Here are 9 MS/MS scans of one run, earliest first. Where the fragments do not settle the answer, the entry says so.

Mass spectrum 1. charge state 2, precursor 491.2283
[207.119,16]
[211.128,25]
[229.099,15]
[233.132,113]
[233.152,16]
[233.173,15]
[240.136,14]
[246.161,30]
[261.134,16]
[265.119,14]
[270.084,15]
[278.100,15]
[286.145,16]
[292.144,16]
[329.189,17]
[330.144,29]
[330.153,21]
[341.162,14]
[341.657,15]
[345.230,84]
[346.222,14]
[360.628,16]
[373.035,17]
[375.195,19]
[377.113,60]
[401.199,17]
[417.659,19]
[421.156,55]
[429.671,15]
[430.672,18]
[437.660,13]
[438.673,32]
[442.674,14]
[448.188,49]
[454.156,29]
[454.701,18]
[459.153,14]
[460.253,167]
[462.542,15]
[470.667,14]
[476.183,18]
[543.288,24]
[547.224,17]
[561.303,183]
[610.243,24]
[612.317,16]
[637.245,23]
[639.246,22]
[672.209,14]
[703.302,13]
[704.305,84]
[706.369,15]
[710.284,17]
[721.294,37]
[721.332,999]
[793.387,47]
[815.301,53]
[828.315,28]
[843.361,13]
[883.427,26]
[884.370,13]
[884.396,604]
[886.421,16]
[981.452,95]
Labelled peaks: a(2) = 233.132 | y(3) = 345.230 | int C(cam)TD = 377.113 | b(3) = 421.156 | y(4) = 460.253 | int C(cam)TDV = 476.183 | y(5)-H2O = 543.288 | y(5) = 561.303 | y(6)-NH3 = 704.305 | y(6) = 721.332 | y(7) = 884.396 | precursor = 981.452
Possible sequences:
1. PYC(cam)TDVAR - 0.99
Share of listed intensity explained: 70%
Bond coverage: 5 of 7

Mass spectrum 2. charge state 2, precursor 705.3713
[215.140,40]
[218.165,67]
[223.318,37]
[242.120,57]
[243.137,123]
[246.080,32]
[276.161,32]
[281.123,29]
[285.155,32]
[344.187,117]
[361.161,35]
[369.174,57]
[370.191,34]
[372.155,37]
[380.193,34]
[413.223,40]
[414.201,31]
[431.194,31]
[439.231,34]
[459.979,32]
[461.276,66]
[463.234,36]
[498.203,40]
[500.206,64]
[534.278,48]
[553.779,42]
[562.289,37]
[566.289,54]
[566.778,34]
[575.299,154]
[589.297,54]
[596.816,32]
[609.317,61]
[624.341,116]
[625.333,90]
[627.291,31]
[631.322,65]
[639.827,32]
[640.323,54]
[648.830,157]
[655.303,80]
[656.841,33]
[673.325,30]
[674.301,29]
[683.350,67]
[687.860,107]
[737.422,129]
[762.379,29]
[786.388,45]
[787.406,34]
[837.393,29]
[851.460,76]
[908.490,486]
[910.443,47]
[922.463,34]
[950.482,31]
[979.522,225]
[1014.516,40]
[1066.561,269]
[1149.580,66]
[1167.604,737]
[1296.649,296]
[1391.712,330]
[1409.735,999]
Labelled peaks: a(2) = 215.140 | b(2) = 243.137 | y(2) = 276.161 | int GNL = 285.155 | b(3) = 344.187 | y(3) = 461.276 | y(10)-H2O(2+) = 575.299 | y(4) = 624.341 | y(11)-H2O(2+) = 639.827 | y(11)-NH3(2+) = 640.323 | y(11)(2+) = 648.830 | b(7)-H2O = 655.303 | b(7) = 673.325 | y(5) = 737.422 | b(8) = 786.388 | y(6) = 851.460 | y(7) = 908.490 | y(8) = 979.522 | y(9) = 1066.561 | y(10)-H2O = 1149.580 | y(10) = 1167.604 | y(11) = 1296.649 | precursor = 1409.735
Possible sequences:
1. LETSAGNLYK(cam)EK - 0.60
2. LETSAGNLYKE(cam)K - 0.15
Too few site-determining ions to place the modification firmly.

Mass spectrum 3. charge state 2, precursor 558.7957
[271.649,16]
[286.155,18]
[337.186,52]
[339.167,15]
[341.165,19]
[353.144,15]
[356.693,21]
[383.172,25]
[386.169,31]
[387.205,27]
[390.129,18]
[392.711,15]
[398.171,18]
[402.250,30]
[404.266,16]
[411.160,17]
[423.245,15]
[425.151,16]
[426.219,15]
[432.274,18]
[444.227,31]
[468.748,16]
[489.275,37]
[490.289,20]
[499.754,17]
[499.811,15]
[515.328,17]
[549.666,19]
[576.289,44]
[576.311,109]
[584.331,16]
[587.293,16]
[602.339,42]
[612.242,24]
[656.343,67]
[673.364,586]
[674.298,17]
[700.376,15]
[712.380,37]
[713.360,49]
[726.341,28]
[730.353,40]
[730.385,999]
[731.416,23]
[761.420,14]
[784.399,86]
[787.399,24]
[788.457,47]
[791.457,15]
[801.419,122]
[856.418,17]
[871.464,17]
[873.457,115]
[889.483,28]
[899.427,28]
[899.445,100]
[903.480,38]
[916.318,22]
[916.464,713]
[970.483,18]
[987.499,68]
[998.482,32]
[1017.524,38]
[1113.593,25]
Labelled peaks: int VW = 286.155 | y(6)(2+) = 337.186 | y(7)-H2O(2+) = 356.693 | int PSSN = 386.169 | b(3) = 387.205 | y(3) = 402.250 | b(4)-H2O = 426.219 | b(4) = 444.227 | y(4) = 489.275 | y(9)-NH3(2+) = 499.754 | y(5) = 576.311 | y(6)-NH3 = 656.343 | y(6) = 673.364 | y(7)-H2O = 712.380 | y(7)-NH3 = 713.360 | y(7) = 730.385 | y(8)-NH3 = 899.445 | y(8) = 916.464
Possible sequences:
1. TVWGPSSNIR - 0.99
Share of listed intensity explained: 69%
Bond coverage: 6 of 9

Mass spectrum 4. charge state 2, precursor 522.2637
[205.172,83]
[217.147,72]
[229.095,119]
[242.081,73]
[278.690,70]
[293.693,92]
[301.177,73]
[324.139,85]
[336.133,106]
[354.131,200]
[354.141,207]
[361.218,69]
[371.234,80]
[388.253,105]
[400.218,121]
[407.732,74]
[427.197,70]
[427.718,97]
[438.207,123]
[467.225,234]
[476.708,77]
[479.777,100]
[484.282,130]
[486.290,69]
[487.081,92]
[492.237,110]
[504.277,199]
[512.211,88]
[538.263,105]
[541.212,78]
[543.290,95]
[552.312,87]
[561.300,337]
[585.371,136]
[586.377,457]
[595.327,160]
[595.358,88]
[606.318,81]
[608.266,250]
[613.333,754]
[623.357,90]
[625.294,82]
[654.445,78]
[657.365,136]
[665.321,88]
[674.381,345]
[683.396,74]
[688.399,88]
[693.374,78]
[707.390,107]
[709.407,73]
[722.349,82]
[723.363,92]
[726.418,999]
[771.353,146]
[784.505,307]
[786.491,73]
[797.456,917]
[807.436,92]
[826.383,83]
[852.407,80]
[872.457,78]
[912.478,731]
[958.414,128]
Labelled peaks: int E(-h2o)NQ-H2O = 336.133 | int E(-h2o)NQ = 354.141 | y(3)-NH3 = 371.234 | y(3) = 388.253 | int LE(-h2o)NQ = 467.225 | y(5)-H2O = 595.327 | y(5) = 613.333 | y(6) = 726.418 | y(7) = 797.456 | y(8) = 912.478
Possible sequences:
1. MDALE(-h2o)NQLK - 0.70

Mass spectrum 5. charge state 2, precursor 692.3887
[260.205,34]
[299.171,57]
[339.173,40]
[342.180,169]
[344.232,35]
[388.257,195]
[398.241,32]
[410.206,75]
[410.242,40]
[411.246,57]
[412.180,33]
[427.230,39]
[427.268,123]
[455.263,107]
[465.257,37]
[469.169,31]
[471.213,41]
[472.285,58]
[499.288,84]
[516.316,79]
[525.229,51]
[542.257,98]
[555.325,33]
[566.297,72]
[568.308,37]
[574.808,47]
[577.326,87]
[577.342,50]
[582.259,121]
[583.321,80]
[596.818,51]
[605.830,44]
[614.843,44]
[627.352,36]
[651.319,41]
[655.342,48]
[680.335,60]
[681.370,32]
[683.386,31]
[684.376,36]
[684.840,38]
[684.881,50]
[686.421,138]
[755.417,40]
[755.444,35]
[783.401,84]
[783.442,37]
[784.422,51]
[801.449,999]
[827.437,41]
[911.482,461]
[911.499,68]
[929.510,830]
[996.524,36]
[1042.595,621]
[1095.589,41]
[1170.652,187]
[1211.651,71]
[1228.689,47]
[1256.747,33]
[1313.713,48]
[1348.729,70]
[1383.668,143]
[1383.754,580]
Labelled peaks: int IGQ = 299.171 | y(4) = 388.257 | int IGQV = 398.241 | a(5) = 427.268 | b(5) = 455.263 | y(9)(2+) = 465.257 | y(5)-NH3 = 499.288 | y(5) = 516.316 | a(6) = 555.325 | b(6)-NH3 = 566.297 | b(6) = 583.321 | b(7)-H2O = 680.335 | precursor-H2O(2+) = 683.386 | y(7) = 686.421 | y(8)-NH3 = 784.422 | y(8) = 801.449 | y(9) = 929.510 | b(10) = 996.524
Possible sequences:
1. GIGQVQN(deam)GLQGAIK - 0.85
Share of listed intensity explained: 42%
Bond coverage: 5 of 13

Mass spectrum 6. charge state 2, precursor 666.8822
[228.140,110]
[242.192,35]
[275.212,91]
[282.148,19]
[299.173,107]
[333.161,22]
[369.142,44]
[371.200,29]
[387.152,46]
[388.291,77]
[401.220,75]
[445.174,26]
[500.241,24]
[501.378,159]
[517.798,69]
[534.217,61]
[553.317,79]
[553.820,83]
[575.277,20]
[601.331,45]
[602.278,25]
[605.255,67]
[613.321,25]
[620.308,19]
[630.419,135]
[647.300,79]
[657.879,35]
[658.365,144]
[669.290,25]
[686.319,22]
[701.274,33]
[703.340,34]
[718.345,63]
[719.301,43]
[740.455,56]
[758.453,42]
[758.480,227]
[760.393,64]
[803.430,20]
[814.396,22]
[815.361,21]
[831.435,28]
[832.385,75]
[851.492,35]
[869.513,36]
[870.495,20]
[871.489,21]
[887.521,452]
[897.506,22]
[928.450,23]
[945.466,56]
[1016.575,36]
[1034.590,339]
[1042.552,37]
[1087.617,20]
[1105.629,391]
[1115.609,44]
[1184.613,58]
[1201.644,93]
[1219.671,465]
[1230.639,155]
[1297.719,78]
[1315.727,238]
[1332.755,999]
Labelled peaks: y(2) = 275.212 | b(3)-NH3 = 282.148 | b(3) = 299.173 | y(3) = 388.291 | y(4) = 501.378 | y(10)(2+) = 517.798 | precursor-H2O(2+) = 657.879 | precursor-NH3(2+) = 658.365 | b(8) = 718.345 | b(9)-NH3 = 815.361 | b(9) = 832.385 | b(10)-NH3 = 928.450 | b(10) = 945.466 | y(10)-H2O = 1016.575 | y(10) = 1034.590 | precursor = 1332.755
Possible sequences:
1. KST(-h2o)SSSGTNIIKK - 0.20
2. KS(-h2o)TSSSGTNIIKK - 0.15
Too few site-determining ions to place the modification firmly.

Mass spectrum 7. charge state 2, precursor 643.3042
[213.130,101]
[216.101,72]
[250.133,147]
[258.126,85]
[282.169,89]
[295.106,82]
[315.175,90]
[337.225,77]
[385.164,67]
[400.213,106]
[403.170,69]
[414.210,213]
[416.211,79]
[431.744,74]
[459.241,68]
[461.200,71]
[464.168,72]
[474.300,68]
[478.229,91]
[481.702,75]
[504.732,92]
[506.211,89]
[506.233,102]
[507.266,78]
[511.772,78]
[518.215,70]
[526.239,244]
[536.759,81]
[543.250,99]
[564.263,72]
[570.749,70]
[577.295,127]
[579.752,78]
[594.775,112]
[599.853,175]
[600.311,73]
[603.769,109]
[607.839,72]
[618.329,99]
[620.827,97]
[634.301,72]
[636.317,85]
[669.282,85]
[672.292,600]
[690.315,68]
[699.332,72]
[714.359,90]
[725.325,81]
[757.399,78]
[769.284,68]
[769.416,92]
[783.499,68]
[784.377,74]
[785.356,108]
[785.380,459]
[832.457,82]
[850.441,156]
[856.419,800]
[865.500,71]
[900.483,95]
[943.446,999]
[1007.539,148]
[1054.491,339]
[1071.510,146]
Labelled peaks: y(3) = 414.210 | y(4) = 543.250 | precursor-H2O(2+) = 634.301 | y(5) = 672.292 | y(6) = 785.380 | y(7) = 856.419 | y(8) = 943.446 | y(9)-NH3 = 1054.491 | y(9) = 1071.510
Possible sequences:
1. DVQSALEEE(-h2o)QR - 0.75
2. DVQSALEE(-h2o)EQR - 0.10
Too few site-determining ions to place the modification firmly.

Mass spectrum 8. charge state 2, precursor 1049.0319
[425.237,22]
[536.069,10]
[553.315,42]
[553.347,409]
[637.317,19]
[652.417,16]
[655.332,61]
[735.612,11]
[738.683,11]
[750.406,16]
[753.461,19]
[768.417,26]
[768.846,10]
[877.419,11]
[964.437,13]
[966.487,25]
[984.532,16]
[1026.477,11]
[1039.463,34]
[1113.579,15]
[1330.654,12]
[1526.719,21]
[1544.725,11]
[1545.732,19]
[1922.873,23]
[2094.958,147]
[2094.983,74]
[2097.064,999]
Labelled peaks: b(4) = 425.237 | y(5) = 553.347 | b(6)-H2O = 637.317 | y(6) = 652.417 | b(6) = 655.332 | b(7)-H2O = 750.406 | y(7) = 753.461 | b(7) = 768.417 | b(9)-H2O = 966.487 | y(9) = 984.532 | y(10) = 1113.579 | b(14)-H2O = 1526.719 | b(14) = 1544.725 | b(14) isotope = 1545.732 | precursor = 2097.064
Possible sequences:
1. PVIDETLSEEC(cam)ATVPPAIR - 0.90
Share of listed intensity explained: 81%
Bond coverage: 8 of 18

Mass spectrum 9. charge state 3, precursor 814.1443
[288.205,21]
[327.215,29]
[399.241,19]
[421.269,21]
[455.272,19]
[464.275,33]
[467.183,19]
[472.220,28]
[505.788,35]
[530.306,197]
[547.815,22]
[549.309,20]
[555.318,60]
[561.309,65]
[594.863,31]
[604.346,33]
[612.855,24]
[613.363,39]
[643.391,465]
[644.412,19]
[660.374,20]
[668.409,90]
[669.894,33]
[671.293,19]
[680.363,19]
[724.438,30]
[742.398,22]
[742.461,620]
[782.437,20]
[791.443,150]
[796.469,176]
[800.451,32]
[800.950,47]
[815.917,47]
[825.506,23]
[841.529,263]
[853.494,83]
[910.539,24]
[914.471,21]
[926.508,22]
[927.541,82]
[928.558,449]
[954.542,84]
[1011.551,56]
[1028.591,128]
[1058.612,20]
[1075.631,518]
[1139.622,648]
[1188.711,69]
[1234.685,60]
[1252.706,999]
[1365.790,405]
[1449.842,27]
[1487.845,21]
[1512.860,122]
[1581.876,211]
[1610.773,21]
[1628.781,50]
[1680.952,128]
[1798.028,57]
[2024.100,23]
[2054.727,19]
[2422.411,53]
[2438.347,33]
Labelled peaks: y(2) = 288.205 | b(2) = 327.215 | y(3)-NH3 = 399.241 | y(7)(2+) = 421.269 | y(4) = 530.306 | b(10)-H2O(2+) = 561.309 | y(10)(2+) = 594.863 | y(5) = 643.391 | b(5) = 668.409 | y(6) = 742.461 | b(14)-H2O(2+) = 791.443 | b(6) = 796.469 | b(14)(2+) = 800.451 | b(14)(2+) isotope = 800.950 | y(7) = 841.529 | b(7) = 853.494 | y(8) = 928.558 | b(8) = 954.542 | y(9)-NH3 = 1058.612 | y(9) = 1075.631 | b(10) = 1139.622 | y(10) = 1188.711 | b(11)-H2O = 1234.685 | b(11) = 1252.706 | b(12) = 1365.790 | b(13) = 1512.860 | b(14)-H2O = 1581.876 | b(15)-H2O = 1680.952 | b(16) = 1798.028
Possible sequences:
1. (cam)-IRLDIQGTGQLLFSVVINQLR - 0.35
2. IRLD(cam)IQGTGQLLFSVVINQLR - 0.10
Too few site-determining ions to place the modification firmly.

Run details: Enzymatic digestion was performed using trypsin. The spectra were recorded on timsTOF Pro.